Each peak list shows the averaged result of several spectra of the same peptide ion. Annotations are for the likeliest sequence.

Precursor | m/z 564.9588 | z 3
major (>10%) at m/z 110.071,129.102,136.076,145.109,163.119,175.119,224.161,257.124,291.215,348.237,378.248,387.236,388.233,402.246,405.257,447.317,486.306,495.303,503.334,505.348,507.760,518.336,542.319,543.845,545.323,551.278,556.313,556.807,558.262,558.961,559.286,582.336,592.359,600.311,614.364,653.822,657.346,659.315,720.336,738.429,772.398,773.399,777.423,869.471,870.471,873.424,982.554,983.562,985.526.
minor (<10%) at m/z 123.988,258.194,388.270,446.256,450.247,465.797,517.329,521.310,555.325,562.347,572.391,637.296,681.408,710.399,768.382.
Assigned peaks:
291.215 y1
405.257 y2
542.319 y3
657.346 y4
653.822 y9++
258.194 b1
387.236 b2
486.306 b3
614.364 b4
777.423 b5
388.233 y2-NH3
768.382 y5-NH3
558.961 precursor-H2O+++
559.286 precursor-NH3+++
110.071 H immonium
136.076 Y immonium
145.109 tag ion
Sequence: (+144.10)-LEVQYMQDHNK(+144.10) (confident)
Modifications: an iTRAQ 4-plex tag on the N-terminus and an iTRAQ 4-plex tag on K11 | Chemical formula: C68[13C]6H117N19[15N]2O22S | Share of listed intensity explained: 38% | Backbone bonds with an ion: 9 of 10

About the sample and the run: Sample: Plasmodium falciparum. Ions fragmented via HCD.